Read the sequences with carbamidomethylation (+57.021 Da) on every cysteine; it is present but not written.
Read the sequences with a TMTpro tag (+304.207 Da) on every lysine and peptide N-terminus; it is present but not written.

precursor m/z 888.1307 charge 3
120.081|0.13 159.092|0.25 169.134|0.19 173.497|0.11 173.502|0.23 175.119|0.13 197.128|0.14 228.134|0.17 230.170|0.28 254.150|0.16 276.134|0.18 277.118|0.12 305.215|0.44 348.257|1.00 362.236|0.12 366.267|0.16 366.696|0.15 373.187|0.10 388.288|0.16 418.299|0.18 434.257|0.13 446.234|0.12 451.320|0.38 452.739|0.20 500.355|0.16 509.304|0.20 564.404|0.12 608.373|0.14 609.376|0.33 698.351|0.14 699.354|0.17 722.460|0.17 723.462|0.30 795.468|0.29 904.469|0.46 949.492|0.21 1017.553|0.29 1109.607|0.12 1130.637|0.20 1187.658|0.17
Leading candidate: DSATAQAWFSAIHSNVGDLLVR (60%) or another sequence or form (40%)
Annotated peaks: 120.081 F immonium | 159.092 W immonium | 175.119 y1+ | 305.215 intact tag | 434.257 y8-H2O++ | 500.355 y4+ | 949.492 b7+ | 1109.607 y10+

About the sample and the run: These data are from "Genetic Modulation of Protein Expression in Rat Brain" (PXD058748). Sample source (organism): Rattus norvegicus. Recorded for this sample: material: whole brain. The digestion used trypsin. Precursors were fragmented using HCD; instrument: Orbitrap Fusion.